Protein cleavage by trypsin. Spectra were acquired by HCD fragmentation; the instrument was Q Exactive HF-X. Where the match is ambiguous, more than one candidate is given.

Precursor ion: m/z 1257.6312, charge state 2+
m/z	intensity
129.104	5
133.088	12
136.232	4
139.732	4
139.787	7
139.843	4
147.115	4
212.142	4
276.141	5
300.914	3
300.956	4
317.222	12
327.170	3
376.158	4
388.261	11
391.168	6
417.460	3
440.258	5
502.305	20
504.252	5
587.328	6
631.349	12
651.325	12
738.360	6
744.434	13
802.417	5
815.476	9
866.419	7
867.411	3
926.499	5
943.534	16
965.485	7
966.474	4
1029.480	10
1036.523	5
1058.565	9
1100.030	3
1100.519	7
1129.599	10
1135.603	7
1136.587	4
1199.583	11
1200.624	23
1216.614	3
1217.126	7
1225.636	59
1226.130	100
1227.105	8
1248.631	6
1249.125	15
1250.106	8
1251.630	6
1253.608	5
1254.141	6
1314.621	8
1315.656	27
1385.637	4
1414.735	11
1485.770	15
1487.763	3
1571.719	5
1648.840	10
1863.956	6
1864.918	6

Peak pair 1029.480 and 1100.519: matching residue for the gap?
With a residue mass of 71.037, alanine (A) matches the gap of 71.039.

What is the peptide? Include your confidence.
KM[+15.9949]DLFSQYAVDAADQALENAGLK, probability 0.99

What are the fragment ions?
129.104: y1-H2O | 147.115: y1 | 212.142: b2-CH4SO | 276.141: b2 | 317.222: y3 | 327.170: b3-CH4SO | 376.158: int M[+15.9949]DL | 388.261: y4 | 391.168: b3 | 440.258: b4-CH4SO | 502.305: y5 | 504.252: b4 | 587.328: b5-CH4SO | 631.349: y6 | 651.325: b5 | 738.360: b6 | 744.434: y7 | 802.417: b7-CH4SO | 815.476: y8 | 866.419: b7 | 926.499: y9-NH3 | 943.534: y9 | 965.485: b8-CH4SO | 1029.480: b8 | 1036.523: b9-CH4SO | 1058.565: y10 | 1100.519: b9 | 1129.599: y11 | 1199.583: b10 | 1225.636: p-CH4SO++ | 1226.130: p-CH4SO++ iso1 | 1248.631: p-H2O++ | 1249.125: p-NH3++ | 1314.621: b11 | 1315.656: y13 | 1414.735: y14 | 1485.770: y15 | 1571.719: b14 | 1648.840: y16

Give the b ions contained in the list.
b2, b3, b4, b5, b6, b7, b8, b9, b10, b11 and b14.